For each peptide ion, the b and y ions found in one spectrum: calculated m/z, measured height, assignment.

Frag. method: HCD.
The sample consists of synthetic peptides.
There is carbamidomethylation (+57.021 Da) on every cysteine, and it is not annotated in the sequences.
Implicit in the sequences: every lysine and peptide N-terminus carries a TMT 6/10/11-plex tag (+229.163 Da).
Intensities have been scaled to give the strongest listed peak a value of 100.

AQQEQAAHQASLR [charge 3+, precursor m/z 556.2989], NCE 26
175.119 20 y1
301.207 7 b1
356.198 97 y6 2+
375.235 9 y3
391.717 33 y7 2+
427.236 25 y8 2+
429.266 23 b2
446.272 48 y4
491.265 36 y9 2+
547.283 71 b8 2+
555.786 70 y10 2+
574.331 91 y5
611.312 53 b9 2+
646.831 26 b10 2+
683.845 6 y12 2+
686.367 65 b4
690.347 20 b11 2+
711.390 100 y6
746.889 9 b12 2+
782.427 58 y7
814.426 23 b5
853.464 43 y8
885.463 32 b6
956.500 68 b7

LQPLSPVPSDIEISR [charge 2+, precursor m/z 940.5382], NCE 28
175.119 6 y1
262.151 3 y2
343.254 38 b1
375.235 10 y3
471.313 100 b2
504.278 2 y4
568.366 3 b3
617.362 41 y5
681.450 14 b4
705.385 2 y13 2+
732.389 1 y6
768.482 25 b5
916.473 18 y8
964.603 23 b7
1015.542 1 y9
1112.595 24 y10
1148.688 1 b9
1199.627 11 y11
1263.715 18 b10
1312.711 3 y12
1376.799 2 b11
1409.763 50 y13
1505.841 4 b12
1537.822 7 y14
1705.957 2 b14

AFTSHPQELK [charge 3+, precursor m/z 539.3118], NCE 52
301.207 100 b1
376.276 68 y1
387.211 2 b5 2+
448.276 66 b2
489.360 32 y2
549.323 52 b3
618.402 7 y3
636.355 28 b4
746.461 8 y4
843.514 2 y5

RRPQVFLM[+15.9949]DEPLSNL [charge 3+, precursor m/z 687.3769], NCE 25
132.102 6 y1
246.145 21 y2
333.177 15 y3
543.314 15 y5
563.856 2 b7 2+
637.374 6 b8 2+
672.356 9 y6
694.887 58 b9 2+
759.408 100 b10 2+
807.935 4 b11 2+
864.477 58 b12 2+
907.993 29 b13 2+
965.014 23 b14 2+

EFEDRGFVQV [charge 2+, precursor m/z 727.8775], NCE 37
246.145 20 y2
345.213 9 y3
359.213 100 b1
453.730 34 b5 2+
482.240 18 b6 2+
506.281 34 b2
555.775 43 b7 2+
605.309 38 b8 2+
635.324 52 b3
669.338 66 b9 2+
705.404 92 y6
750.351 92 b4
820.431 53 y7
949.474 13 y8
1209.610 14 b8

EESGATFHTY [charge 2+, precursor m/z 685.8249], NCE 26
182.081 1 y1
283.129 9 y2
359.213 2 b1
420.188 21 y3
488.255 3 b2
544.764 89 b8 2+
567.256 3 y4
575.287 2 b3
595.288 100 b9 2+
632.309 3 b4
668.304 6 y5
703.346 11 b5
804.394 30 b6
883.394 1 y8
951.462 69 b7
1088.521 6 b8

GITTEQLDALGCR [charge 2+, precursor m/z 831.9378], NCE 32
175.119 17 y1
287.192 19 b1
335.150 3 y2
392.171 9 y3
400.276 28 b2
501.323 16 b3
505.255 5 y4
576.292 100 y5
602.371 11 b4
691.319 8 y6
731.414 22 b5
804.403 8 y7
859.472 20 b6
932.462 13 y8
972.556 10 b7
1061.504 8 y9
1087.583 65 b8
1158.620 17 b9
1162.552 11 y10
1263.600 24 y11
1271.704 10 b10
1328.726 5 b11
1376.684 6 y12
1488.757 6 b12